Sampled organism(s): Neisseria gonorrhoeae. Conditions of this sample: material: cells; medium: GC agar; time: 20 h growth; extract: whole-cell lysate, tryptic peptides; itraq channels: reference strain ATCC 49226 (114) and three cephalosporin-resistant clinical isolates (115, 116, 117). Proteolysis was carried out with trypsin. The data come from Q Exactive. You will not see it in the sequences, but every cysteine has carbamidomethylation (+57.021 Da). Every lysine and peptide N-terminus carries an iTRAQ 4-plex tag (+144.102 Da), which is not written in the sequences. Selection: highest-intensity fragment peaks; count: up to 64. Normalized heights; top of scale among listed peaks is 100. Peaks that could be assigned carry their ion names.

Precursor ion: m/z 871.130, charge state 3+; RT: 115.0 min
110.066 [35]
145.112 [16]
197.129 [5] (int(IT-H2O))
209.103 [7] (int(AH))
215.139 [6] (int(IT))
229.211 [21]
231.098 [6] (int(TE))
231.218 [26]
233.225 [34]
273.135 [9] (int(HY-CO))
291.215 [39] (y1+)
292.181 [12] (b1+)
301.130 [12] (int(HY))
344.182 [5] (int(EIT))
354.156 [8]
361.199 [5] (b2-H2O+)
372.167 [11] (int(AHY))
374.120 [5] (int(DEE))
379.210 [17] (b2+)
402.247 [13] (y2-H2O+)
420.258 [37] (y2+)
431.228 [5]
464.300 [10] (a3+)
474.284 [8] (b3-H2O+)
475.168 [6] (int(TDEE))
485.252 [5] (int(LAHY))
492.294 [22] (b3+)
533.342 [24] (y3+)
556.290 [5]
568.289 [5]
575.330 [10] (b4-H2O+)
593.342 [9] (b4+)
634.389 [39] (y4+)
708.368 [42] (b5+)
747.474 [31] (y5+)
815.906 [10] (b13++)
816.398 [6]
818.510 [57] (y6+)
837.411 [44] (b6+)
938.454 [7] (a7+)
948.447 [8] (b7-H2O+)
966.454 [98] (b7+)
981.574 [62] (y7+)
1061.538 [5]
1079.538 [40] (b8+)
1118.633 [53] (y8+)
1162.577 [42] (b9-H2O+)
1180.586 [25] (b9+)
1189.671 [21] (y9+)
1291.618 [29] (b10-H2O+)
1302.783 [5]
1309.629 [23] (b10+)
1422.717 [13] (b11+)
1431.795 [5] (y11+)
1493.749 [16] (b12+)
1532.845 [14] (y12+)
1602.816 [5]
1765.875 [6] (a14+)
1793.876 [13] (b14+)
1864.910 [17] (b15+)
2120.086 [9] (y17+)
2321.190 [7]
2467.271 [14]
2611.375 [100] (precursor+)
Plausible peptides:
- FSITDEEITELAHYALTIEK (confidence 0.99)
Mods: only the fixed ones
Elemental formula: C113[13C]6H187N25[15N]2O38
Calculated mass: 2610.3672 Da
Intensity explained: 85%
Neutral mass: 2610.368 Da